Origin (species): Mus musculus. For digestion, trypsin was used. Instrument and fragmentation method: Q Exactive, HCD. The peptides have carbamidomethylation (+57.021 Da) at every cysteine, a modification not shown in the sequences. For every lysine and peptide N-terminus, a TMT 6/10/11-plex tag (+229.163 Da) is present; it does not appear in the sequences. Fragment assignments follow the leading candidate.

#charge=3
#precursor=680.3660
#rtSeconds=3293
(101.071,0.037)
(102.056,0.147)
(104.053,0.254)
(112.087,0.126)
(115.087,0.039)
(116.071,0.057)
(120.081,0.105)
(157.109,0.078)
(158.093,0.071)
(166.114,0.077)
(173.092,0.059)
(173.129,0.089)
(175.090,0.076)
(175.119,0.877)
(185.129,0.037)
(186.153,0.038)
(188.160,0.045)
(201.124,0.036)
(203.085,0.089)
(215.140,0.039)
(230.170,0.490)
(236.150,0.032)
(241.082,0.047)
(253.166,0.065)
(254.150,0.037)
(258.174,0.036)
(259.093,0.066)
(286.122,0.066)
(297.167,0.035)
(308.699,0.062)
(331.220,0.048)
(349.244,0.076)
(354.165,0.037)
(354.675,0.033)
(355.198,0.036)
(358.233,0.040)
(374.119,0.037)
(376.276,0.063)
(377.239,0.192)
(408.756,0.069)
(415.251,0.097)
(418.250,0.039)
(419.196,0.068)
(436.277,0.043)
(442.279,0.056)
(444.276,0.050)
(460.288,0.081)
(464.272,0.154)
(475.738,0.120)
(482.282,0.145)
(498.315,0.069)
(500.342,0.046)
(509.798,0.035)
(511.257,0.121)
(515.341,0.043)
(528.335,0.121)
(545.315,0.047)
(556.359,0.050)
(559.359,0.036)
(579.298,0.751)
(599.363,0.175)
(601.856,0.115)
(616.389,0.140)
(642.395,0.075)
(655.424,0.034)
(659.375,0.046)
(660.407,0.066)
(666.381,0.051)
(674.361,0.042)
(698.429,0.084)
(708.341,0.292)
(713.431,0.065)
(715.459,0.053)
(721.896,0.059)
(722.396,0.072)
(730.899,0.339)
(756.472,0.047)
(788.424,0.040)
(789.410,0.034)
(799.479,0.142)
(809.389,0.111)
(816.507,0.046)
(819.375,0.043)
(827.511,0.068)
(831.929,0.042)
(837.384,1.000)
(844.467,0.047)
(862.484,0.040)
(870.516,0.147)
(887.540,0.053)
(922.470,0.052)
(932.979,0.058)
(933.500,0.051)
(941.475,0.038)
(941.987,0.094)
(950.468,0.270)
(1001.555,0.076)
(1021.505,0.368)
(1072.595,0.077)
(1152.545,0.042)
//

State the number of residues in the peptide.
16 residues in total.

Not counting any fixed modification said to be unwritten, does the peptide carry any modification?
Yes, this peptide carries deamidation on N3.

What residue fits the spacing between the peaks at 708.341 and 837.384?
They sit 129.043 apart, and that matches glutamate (E) (residue mass 129.043).

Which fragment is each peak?
y1 +R = 175.12, y2 +R = 331.22, y2^2 = 166.11, y4 +AL = 515.34, y4^2 = 258.17, y5 +T = 616.39, y5^2 = 308.70, y6 +V = 715.46, y6^2 = 358.23, y7 +T = 816.51, y7^2 = 408.76, y8 +A = 887.54, y8^2 = 444.28, y9^2 +M = 509.80, y10^2 +A = 545.32, y11^2 +I = 601.86, y12^2 +E = 666.38, y13^2 +E = 730.90, y15^2 +SN[Deamidated] = 831.93, b1 +F = 377.24, b2 +S = 464.27, b3 +N[Deamidated] = 579.30, b4 +E = 708.34, b5 +E = 837.38, b6 +I = 950.47, b7 +A = 1021.51, b8 +M = 1152.55, y1-18 = 157.11, y1-17 = 158.09, y4-17 = 498.32, y5-17 = 599.36, y6-17 = 698.43, y7-17 = 799.48, y8-17 = 870.52, y9-17 = 1001.56, y10-17 = 1072.60, y13-18^2 = 721.90, b5-18 = 819.38, a1 = 349.24, a2 = 436.28, a5 = 809.39, a6 = 922.47, precursor-18^3 = 674.36, AT internal = 173.09, TV-28 internal = 173.13, AM-28 internal = 175.09, IA internal = 185.13, TV internal = 201.12, AM internal = 203.09, EE-18 internal = 241.08, EE internal = 259.09, N[Deamidated]EE internal = 374.12, TALR internal = 442.28, immonium E = 102.06, immonium M = 104.05, immonium R-17 = 112.09, immonium F = 120.08, whole tag = 230.17, y13-18^2 iso1 = 722.40

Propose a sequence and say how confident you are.
FSN[Deamidated]EEIAMATVTALRR
How sure: firm

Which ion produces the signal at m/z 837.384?
m/z 837.384 corresponds to b5, i.e. the first 5 residues (FSNEE), charge 1+.

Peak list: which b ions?
b1, b2, b3, b4, b5, b6, b7 and b8.

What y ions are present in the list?
y1, y2, y4, y5, y6, y7, y8, y9, y10, y11, y12, y13 and y15.